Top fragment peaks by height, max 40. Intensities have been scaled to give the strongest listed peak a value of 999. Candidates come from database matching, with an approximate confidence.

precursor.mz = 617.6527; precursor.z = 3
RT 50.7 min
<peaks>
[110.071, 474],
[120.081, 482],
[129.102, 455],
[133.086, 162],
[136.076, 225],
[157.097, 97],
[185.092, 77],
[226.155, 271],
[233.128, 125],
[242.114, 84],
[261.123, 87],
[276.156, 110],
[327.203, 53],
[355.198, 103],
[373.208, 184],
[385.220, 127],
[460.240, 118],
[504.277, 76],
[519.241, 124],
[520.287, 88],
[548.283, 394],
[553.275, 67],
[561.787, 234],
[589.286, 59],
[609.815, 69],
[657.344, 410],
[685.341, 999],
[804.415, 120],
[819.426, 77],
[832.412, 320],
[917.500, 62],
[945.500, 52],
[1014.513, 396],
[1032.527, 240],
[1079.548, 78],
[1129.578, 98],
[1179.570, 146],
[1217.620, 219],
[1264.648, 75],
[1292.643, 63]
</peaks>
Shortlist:
1) RVEYHFLSPYVSPKE	firm
Mass error: -0.0 ppm | Explained intensity: 76% | Bond coverage: 11 of 14 | Protein: Transferrin receptor protein 1 (TFRC, P02786) | Residues: 680-694 | Protein's organism: Homo sapiens | Order not fixed by the main ion series: R1-E3, K14-E15
Annotation: immonium H at 110.071, b2-17^2+ at 120.081, immonium Y at 136.076, int. SP-28 at 157.097, int. SP at 185.092, int. PK at 226.155, int. PY-28 at 233.128, int. PY at 261.123, y2 at 276.156, y3-18 at 355.198, y3 at 373.208, b3 at 385.220, y4 at 460.240, a4 at 520.287, b4 at 548.283, a5 at 657.344, b5 at 685.341, a6 at 804.415, y7 at 819.426, b6 at 832.412, a7 at 917.500, b7 at 945.500, b8-18 at 1014.513, b8 at 1032.527, b9 at 1129.578, a10 at 1264.648, b10 at 1292.643

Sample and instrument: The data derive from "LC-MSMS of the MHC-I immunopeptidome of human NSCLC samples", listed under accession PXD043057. Derived from Homo sapiens. Experimental condition: material: lung tumor tissue; clinical group: non-small cell lung carcinoma; extract: MHC class I immunoprecipitation (W6/32), eluted peptides. Take into account that no protease digestion was applied to these peptides. Spectra were acquired on orbitrap.